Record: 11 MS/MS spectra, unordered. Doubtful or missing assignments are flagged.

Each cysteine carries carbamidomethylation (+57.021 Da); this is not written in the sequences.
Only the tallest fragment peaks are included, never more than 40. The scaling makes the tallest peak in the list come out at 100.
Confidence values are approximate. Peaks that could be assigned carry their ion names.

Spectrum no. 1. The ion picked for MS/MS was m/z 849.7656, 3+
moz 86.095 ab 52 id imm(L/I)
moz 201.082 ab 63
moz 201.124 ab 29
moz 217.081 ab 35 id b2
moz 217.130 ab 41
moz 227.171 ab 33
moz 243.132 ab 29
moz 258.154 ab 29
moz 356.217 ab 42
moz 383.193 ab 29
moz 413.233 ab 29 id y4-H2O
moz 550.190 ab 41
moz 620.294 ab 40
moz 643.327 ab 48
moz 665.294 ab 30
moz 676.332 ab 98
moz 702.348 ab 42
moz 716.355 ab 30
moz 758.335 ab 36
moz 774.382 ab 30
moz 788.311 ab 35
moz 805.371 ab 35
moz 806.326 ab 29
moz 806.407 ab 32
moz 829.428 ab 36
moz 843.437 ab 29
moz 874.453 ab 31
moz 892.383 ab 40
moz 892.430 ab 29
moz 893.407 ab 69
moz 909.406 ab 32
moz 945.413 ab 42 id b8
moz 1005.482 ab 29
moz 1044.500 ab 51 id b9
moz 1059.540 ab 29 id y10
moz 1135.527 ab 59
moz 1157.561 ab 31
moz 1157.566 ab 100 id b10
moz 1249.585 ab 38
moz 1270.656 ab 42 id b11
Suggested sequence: SEKIDNEEVLIMSESDILAIVEA
Match confidence: 90%
Monoisotopic mass: 2546.2673 Da
Precursor mass error: +3.0 ppm
Share of listed intensity explained: 23%
Protein match: Co-chaperonin GroES (groES, P0A6G1)
Neutral mass: 2546.275 Da

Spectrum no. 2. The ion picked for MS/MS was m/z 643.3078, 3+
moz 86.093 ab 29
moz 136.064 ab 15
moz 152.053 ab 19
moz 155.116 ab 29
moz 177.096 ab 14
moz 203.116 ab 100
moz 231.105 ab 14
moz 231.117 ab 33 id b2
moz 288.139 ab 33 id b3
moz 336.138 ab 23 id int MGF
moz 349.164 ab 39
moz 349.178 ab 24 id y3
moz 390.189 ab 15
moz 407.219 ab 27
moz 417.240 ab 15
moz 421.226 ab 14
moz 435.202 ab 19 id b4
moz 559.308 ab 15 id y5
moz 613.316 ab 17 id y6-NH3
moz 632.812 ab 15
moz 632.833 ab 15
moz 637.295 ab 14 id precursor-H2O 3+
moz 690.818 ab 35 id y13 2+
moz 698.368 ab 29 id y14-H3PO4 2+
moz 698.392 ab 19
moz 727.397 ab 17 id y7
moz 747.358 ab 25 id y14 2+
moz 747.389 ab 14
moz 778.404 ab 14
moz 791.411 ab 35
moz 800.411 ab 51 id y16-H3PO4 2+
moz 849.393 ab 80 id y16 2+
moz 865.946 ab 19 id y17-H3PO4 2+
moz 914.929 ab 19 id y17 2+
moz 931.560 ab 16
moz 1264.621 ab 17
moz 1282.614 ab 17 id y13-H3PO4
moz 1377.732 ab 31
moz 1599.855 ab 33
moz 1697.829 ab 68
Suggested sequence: VMGFIGGTS(+79.97)DRPAPISDK
Match confidence: 50%
Alternative assignments: VMGFIGGT(+79.97)SDRPAPISDK, probability 35%
These differ only in where the modification sits.
Protein match: Transcription termination/antitermination protein NusG (nusG, P0AFG1)
Neutral mass: 1926.902 Da

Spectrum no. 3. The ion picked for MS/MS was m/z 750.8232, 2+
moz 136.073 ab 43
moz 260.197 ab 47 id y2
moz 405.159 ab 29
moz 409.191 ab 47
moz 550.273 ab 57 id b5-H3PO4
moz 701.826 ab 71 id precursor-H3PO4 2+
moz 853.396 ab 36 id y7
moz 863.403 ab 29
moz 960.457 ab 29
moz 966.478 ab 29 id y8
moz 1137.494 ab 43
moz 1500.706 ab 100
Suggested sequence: YS(+79.97)GFLNNYSDLK
Match confidence: 85%
Monoisotopic mass: 1499.6334 Da
Precursor mass error: -1.0 ppm
Share of listed intensity explained: 43%
Protein match: Uncharacterized lipoprotein YdcL (ydcL, P64452)
Neutral mass: 1499.632 Da

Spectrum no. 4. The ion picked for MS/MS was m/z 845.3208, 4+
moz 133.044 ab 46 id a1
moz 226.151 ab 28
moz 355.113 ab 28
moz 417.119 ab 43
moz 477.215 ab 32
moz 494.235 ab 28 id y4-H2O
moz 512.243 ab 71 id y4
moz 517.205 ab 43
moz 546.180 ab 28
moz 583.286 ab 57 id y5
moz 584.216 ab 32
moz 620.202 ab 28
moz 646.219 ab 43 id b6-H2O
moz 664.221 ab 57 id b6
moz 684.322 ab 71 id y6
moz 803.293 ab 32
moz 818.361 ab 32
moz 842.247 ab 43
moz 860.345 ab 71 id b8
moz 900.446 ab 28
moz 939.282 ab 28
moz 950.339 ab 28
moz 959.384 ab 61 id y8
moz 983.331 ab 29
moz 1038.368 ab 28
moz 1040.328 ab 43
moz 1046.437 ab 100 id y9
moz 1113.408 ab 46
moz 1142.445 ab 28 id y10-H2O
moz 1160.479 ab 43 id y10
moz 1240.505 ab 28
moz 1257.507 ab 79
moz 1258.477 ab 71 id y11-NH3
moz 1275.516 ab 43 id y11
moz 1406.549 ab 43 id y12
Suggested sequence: CSADETPVCCCM(+15.99)DVGTIMDNSDCTASYSR
Match confidence: 75%
Alternative assignments: CSADETPVCCCMDVGTIM(+15.99)DNSDCTASYSR, probability 15%
These differ only in where the modification sits.
Protein match: UPF0381 protein YfcZ (yfcZ, P0AD33)
Neutral mass: 3377.254 Da

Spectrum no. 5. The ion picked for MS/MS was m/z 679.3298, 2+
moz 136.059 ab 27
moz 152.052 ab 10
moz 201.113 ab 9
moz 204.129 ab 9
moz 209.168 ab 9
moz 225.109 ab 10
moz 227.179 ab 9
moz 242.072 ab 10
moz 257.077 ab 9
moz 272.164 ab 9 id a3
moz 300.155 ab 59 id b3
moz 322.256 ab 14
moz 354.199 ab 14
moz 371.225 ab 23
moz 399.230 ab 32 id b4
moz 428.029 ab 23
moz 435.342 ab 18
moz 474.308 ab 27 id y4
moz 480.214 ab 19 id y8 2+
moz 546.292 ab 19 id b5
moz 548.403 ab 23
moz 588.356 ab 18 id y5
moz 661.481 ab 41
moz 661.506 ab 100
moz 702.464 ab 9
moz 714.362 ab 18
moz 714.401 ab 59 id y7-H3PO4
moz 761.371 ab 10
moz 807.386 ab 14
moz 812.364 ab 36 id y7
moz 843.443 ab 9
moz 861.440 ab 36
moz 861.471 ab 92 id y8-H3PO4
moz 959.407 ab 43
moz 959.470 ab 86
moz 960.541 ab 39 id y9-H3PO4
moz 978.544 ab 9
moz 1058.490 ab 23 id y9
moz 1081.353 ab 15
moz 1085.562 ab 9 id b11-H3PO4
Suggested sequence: ADLVFGS(+79.97)NSVLR
Match confidence: 95%
Monoisotopic mass: 1356.6439 Da
Precursor mass error: +0.9 ppm
Share of listed intensity explained: 42%
Protein match: Catalase-peroxidase 1 (katG1, Q7A978)
Neutral mass: 1356.645 Da

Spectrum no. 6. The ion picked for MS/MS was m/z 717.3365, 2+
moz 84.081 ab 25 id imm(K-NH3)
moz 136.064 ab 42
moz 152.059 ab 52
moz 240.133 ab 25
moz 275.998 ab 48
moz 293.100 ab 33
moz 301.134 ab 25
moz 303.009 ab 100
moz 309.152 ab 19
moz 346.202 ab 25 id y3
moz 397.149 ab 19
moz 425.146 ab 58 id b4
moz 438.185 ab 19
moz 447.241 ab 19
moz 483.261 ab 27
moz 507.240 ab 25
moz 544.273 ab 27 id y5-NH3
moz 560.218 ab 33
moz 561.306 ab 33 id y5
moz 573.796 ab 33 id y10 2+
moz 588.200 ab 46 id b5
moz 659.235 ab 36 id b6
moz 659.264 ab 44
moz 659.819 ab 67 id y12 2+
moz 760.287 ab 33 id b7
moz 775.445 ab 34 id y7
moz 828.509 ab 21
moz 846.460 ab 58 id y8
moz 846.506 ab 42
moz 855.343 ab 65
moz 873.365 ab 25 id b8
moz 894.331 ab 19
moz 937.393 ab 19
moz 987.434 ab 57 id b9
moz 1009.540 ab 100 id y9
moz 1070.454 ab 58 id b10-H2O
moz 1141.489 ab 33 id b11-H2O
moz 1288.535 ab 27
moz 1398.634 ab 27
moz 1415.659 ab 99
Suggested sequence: DGDHYATLNTAQK
Match confidence: 99%
Monoisotopic mass: 1432.6583 Da
Precursor mass error: +0.1 ppm
Share of listed intensity explained: 47%
Protein match: Oligopeptidase A (prlC, P27298)
Neutral mass: 1432.658 Da

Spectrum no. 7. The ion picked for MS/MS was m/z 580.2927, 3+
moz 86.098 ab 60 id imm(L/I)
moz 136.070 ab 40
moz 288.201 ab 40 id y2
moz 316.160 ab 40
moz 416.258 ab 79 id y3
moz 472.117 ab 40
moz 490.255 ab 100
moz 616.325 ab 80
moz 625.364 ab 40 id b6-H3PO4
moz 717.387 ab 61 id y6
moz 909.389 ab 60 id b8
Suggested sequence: ILS(+79.97)IDTEGLTAEQIR
Match confidence: 55%
Alternative assignments: ILSIDT(+79.97)EGLTAEQIR, probability 35%
These differ only in where the modification sits.
Protein match: Putative selenoprotein YdfZ (ydfZ, P64465)
Neutral mass: 1737.856 Da

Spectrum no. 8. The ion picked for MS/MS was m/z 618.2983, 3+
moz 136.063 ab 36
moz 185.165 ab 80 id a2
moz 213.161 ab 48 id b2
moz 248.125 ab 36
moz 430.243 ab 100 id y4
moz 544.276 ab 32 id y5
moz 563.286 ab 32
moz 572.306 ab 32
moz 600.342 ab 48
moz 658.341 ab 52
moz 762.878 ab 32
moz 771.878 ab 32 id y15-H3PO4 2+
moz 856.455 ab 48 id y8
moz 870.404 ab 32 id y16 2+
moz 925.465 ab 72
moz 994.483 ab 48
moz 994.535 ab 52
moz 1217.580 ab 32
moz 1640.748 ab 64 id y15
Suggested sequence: IVTEGDKS(+79.97)SVVNNPTGR
Match confidence: 30%
Alternative assignments: IVTEGDKSS(+79.97)VVNNPTGR, probability 30%; IVT(+79.97)EGDKSSVVNNPTGR, probability 30%
These differ only in where the modification sits.
Protein match: Stationary-phase-induced ribosome-associated protein (sra, P68193)
Neutral mass: 1851.873 Da

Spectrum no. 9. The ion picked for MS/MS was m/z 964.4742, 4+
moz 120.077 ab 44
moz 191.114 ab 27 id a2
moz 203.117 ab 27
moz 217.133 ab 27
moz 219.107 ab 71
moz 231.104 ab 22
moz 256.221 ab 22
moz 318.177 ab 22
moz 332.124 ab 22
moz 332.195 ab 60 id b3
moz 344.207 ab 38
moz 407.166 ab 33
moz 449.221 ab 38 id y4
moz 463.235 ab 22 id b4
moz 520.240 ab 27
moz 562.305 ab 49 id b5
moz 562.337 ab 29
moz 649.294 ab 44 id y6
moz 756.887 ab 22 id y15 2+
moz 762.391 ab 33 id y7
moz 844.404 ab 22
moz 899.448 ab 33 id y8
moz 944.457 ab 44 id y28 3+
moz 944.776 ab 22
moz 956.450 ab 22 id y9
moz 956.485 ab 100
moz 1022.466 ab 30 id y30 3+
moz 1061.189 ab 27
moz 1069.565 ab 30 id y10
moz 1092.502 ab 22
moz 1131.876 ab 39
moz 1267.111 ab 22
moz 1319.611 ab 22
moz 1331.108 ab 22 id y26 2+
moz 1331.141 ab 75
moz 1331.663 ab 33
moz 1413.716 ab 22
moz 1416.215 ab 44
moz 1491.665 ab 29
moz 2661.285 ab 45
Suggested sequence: AFIMVLDSFGIGATEDAERFGDVGADTLGHIAEACAK
Match confidence: 90%
Monoisotopic mass: 3853.8291 Da
Precursor mass error: +10.0 ppm
Share of listed intensity explained: 34%
Protein match: Phosphopentomutase (deoB, P0A6K8)
Neutral mass: 3853.868 Da

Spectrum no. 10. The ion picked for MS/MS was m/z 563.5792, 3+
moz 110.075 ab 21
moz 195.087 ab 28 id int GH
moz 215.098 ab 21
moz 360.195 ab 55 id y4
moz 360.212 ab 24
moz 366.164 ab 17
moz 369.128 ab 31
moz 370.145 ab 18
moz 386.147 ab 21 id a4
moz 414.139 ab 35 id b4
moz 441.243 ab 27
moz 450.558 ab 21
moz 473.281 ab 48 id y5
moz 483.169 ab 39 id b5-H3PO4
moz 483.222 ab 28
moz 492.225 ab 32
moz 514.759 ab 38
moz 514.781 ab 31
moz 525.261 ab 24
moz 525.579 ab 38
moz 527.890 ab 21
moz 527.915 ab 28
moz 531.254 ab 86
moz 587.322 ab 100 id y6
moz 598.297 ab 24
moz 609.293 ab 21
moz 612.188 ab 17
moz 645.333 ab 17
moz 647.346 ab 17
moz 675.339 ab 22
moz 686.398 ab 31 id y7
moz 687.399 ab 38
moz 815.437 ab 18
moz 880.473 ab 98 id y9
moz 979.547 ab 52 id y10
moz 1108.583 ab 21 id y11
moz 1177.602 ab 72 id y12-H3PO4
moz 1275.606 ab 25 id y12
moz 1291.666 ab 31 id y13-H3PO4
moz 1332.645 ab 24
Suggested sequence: (-17.03)-QMGNS(+79.97)EVGHVNLGAGR
Match confidence: 99%
Monoisotopic mass: 1687.7138 Da
Precursor mass error: +1.2 ppm
Share of listed intensity explained: 48%
Protein match: 2,3-bisphosphoglycerate-independent phosphoglycerate mutase (gpmI, Q8XDE9)
Neutral mass: 1687.716 Da

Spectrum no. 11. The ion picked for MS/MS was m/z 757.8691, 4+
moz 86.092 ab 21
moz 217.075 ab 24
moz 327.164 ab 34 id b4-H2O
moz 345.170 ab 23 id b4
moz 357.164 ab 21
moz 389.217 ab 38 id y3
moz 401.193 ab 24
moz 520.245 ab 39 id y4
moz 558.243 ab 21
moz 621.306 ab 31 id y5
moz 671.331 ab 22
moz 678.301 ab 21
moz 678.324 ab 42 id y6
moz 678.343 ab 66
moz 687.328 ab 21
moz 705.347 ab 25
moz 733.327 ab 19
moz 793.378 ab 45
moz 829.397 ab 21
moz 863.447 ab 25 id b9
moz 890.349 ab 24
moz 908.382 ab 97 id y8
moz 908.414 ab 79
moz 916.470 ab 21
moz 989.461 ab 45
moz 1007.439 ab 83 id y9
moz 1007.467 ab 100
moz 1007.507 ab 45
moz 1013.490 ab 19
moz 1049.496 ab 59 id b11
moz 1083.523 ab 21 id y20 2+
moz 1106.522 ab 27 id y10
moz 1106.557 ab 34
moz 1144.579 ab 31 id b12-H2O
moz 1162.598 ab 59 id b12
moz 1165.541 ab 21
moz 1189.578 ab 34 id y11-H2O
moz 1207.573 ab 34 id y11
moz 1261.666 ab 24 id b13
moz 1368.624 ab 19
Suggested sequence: GTSVFSGQVGELVASELCTVVDDGTMVDR
Match confidence: 90%
Monoisotopic mass: 3027.4165 Da
Precursor mass error: +10.2 ppm
Share of listed intensity explained: 48%
Protein match: Metalloprotease TldD (tldD, P0AGG8)
Neutral mass: 3027.447 Da

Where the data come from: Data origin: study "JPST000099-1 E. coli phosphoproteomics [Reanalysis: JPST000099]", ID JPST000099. Sample from Escherichia coli. Digestion enzyme: trypsin. Mass spectrometer used: TripleTOF 5600.